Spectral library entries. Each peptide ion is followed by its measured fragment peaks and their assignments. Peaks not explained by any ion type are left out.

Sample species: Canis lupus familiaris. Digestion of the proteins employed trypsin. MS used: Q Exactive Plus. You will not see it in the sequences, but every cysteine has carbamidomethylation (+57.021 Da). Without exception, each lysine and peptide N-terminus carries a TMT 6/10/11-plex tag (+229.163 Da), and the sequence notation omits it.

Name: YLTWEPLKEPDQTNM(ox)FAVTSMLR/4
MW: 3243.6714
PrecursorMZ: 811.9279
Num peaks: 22
101.071 15 imm(Q)
102.056 19 imm(E)
104.053 13 imm(M)
112.087 19 imm(R-NH3)
120.081 100 imm(F)
136.076 62 imm(Y)
159.092 41 imm(W)
175.119 22 y1
201.123 9 int. VT
230.112 9 int. QT
230.170 87 whole tag
393.234 20 b1
506.324 24 b2
607.373 37 b3
706.391 21 y6
745.446 28 b8^2
777.429 26 y7
793.439 25 b4
809.970 37 b9^2
916.015 20 b11^2
922.485 41 b5
924.498 26 y8
Confidence in the match: confident

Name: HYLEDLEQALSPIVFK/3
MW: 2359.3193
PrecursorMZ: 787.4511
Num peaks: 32
101.071 17 imm(Q)
102.055 13 imm(E)
110.072 13 imm(H)
120.081 26 imm(F)
136.076 17 imm(Y)
183.149 36 int. PI-CO
185.092 8 int. SP
201.124 12 int. LS
211.144 29 int. PI
230.170 56 whole tag
298.174 10 int. LSP
367.230 22 b1
376.275 53 y1
386.713 9 b4^2
444.227 100 b5^2
500.768 17 b6^2
523.344 65 y2
530.292 22 b2
565.290 35 b7^2
622.412 52 y3
629.319 23 b8^2
643.376 19 b3
664.839 19 b9^2
735.500 13 y4
772.421 15 b4
832.549 62 y5
887.446 58 b5
919.582 25 y6
1000.528 20 b6
1129.571 31 b7
1257.629 9 b8
1328.657 9 b9
Confidence in the match: confident

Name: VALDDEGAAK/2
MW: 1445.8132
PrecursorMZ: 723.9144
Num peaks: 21
230.170 100 whole tag
301.243 19 a1
329.239 23 b1
376.276 27 y1
400.275 19 b2
447.313 10 y2
485.366 3 a3
513.360 6 b3
518.350 4 y3
575.371 7 y4
628.388 14 b4
704.410 11 y5
743.417 13 b5
819.439 8 y6
872.463 4 b6
929.488 4 b7
934.470 5 y7
1000.511 6 b8
1047.550 4 y8
1071.546 3 b9
1118.585 11 y9
Confidence in the match: confident

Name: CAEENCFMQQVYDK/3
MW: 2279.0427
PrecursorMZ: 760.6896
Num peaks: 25
101.071 14 imm(Q)
104.053 21 imm(M)
120.081 100 imm(F)
133.043 15 imm(C(cam))
136.076 16 imm(Y)
230.170 56 whole tag
257.124 9 int. QQ
260.106 12 int. MQ
376.276 62 y1
390.201 13 b1
461.238 16 b2
491.303 32 y2
590.280 27 b3
654.366 73 y3
719.323 24 b4
753.434 29 y4
833.363 25 b5
864.468 7 y5-NH3
881.493 10 y5
965.401 16 a6
993.391 31 b6
1009.550 5 y6
1112.467 8 a7
1140.455 22 b7
1271.506 10 b8
Confidence in the match: confident

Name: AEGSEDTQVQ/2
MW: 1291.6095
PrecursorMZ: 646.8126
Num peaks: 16
101.071 11 imm(Q)
102.055 8 imm(E)
147.076 46 y1
230.170 100 whole tag
246.143 12 y2
273.211 9 a1
301.207 22 b1
430.249 9 b2
487.271 8 b3
556.289 8 b4-H2O
574.305 15 b4
703.345 16 b5
818.373 34 b6
919.416 9 b7
1029.463 5 b8-H2O
1047.473 11 b8
Confidence in the match: confident